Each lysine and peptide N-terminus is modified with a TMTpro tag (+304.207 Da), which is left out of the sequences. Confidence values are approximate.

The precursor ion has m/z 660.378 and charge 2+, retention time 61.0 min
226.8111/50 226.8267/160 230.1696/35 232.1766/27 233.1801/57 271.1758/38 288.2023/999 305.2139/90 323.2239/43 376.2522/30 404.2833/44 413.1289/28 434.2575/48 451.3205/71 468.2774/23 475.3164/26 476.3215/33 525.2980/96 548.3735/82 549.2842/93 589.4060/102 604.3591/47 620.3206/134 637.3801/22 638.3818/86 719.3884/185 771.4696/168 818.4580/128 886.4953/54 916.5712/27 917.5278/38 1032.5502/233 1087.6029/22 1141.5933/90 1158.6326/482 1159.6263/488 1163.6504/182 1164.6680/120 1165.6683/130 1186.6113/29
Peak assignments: 288.2023 = y2, 771.4696 = y7, 886.4953 = y8, 434.2575 = b1, 549.2842 = b2, 620.3206 = b3, 719.3884 = b4, 818.4580 = b5, 917.5278 = b6, 1032.5502 = b7, 271.1758 = y2-NH3, 305.2139 = cleaved tag
Proposed peptide: EDAVVVDLR 0.99
Calculated monoisotopic mass: 1318.7417 Da
Explained intensity: 46%
Bond coverage: 7 of 8

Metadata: Digest: trypsin. Recorded on Orbitrap Fusion Lumos.